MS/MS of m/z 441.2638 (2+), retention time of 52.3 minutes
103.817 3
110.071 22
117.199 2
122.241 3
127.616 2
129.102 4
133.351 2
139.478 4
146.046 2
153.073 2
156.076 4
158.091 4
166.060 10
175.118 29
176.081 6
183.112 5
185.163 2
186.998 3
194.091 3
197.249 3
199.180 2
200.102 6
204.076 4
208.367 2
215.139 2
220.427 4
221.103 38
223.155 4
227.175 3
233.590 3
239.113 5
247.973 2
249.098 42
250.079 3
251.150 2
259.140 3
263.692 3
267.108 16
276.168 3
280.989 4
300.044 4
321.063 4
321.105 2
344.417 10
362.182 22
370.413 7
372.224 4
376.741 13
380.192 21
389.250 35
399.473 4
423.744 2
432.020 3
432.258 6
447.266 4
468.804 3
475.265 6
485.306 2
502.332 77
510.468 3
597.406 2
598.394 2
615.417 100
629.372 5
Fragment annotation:
* 175.12 = y(1)
* 276.17 = y(2)
* 389.25 = y(3)
* 502.33 = y(4)
* 615.42 = y(5)
* 376.74 = y(6)^2+
* 267.11 = b(2)
* 380.19 = b(3)
* 158.09 = y(1)-NH3
* 259.14 = y(2)-NH3
* 372.22 = y(3)-NH3
* 485.31 = y(4)-NH3
* 597.41 = y(5)-H2O
* 598.39 = y(5)-NH3
* 249.10 = b(2)-H2O
* 362.18 = b(3)-H2O
* 475.27 = b(4)-H2O
* 239.11 = a(2)
* 432.26 = parent-H2O^2+
* 199.18 = LL-CO internal
* 215.14 = LT internal
* 223.16 = HL-CO internal
* 227.18 = LL internal
* 251.15 = HL internal
* 110.07 = imm. H
ID: EHLLLTR
Confidence: secure
Could also be: none found
Modifications: none | Explained intensity: 70% | Bond coverage: 6 of 6 | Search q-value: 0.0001 | Observed mass: 880.513 Da | Order taken from the database: none

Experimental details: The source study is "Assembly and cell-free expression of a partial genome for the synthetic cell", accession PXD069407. Sample conditions: material: cell-free expression reaction (PURE system); time: 16 h at 37 °C; extract: tryptic digest. Digestion was done with trypsin. Spectra were acquired on Q Exactive.